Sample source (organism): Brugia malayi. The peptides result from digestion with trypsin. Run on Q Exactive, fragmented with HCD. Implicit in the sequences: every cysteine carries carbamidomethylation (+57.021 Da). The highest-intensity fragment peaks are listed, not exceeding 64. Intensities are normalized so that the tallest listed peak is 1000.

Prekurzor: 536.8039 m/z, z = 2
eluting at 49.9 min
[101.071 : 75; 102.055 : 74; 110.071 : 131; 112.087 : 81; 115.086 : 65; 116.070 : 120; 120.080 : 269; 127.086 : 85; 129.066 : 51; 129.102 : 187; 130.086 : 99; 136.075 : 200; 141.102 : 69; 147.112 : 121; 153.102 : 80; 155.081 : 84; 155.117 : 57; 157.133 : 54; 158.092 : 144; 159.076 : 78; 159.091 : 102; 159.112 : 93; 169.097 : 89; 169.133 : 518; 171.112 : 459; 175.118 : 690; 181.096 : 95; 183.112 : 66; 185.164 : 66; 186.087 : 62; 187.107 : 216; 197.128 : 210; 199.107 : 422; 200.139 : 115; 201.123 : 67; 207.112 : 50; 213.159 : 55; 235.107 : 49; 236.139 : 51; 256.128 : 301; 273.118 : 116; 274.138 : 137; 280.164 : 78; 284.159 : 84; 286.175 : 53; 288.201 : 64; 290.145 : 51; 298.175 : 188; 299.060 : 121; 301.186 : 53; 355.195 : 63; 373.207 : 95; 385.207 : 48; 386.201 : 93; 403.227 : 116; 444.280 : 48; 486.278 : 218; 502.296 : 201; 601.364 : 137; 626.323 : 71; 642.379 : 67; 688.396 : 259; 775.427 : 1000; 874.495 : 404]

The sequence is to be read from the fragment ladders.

The precursor appears at m/z 536.8039 with charge 2+; its neutral mass is 1071.593 Da.

Start at 19.018 (water plus a proton) and follow the y series from the C-terminus:
y1 175.118: +156.100 = R
y2 290.145: +115.027 = D
y3 403.227: +113.082 = L/I
y4 502.296: +99.069 = V
y5 601.364: +99.068 = V
y6 688.396: +87.032 = S
y7 775.427: +87.031 = S
y8 874.495: +99.068 = V
The gap from the last y ion to the whole peptide (MH+) is 198.11, which corresponds to possibly P + T

b series from the N-terminal end, starting value H+ (1.007):
b2 199.107: +198.100 = possibly P + T
b3 298.175: +99.068 = V
b4 385.207: +87.032 = S

These singly charged ions give only part of the sequence: <198.100>VSSVVLDR. L is written for L/I.

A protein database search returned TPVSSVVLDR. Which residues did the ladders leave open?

- TP: calculated 198.100, observed 198.100
The peptide's calculated mass is 1071.592 Da.

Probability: 0.99
Fragment assignments:
112.087	immonium R-NH3
158.092	y1-NH3
159.112	internal VS-CO
169.097	internal VS-H2O
169.133	internal PV-CO
171.112	a2
175.118	y1
181.096	b2-H2O
185.164	internal VL-CO
187.107	internal VS
197.128	internal PV
199.107	b2
213.159	internal VL
256.128	internal VSS-H2O
273.118	y2-NH3
274.138	internal VSS
280.164	b3-H2O
284.159	internal PVS
286.175	internal SVV
290.145	y2
298.175	b3
301.186	y5^2
373.207	internal VSSV
385.207	b4
386.201	y3-NH3
403.227	y3
486.278	y9^2
502.296	y4
601.364	y5
688.396	y6
775.427	y7
874.495	y8